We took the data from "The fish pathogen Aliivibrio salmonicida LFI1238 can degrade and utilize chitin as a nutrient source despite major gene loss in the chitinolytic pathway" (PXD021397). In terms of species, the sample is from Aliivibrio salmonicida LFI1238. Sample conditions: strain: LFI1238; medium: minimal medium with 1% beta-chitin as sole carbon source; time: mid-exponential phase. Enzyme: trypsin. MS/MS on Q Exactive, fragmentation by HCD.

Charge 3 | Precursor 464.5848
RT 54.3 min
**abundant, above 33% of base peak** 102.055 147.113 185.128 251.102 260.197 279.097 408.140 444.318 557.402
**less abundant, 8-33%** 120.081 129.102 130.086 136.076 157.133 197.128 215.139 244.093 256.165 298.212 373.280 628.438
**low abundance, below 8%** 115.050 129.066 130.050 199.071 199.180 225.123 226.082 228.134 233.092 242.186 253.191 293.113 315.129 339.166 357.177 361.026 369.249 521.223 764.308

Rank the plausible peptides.
* DYEINEAIALLK	very strong, 99%

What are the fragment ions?
imm(E) at 102.06, y1-H2O at 129.10, y1-NH3 at 130.09, imm(Y) at 136.08, y1 at 147.11, int. AI-CO at 157.13, int. AI at 185.13, int. NE-H2O at 226.08, int. IN at 228.13, y2-H2O at 242.19, int. NE at 244.09, a2 at 251.10, int. AIA at 256.17, y2 at 260.20, b2 at 279.10, int. YE at 293.11, int. IAL at 298.21, int. NEA at 315.13, int. EIN-H2O at 339.17, int. EIN at 357.18, int. AIAL at 369.25, y3 at 373.28, b3 at 408.14, y4 at 444.32, b4 at 521.22, y5 at 557.40, y6 at 628.44, b6 at 764.31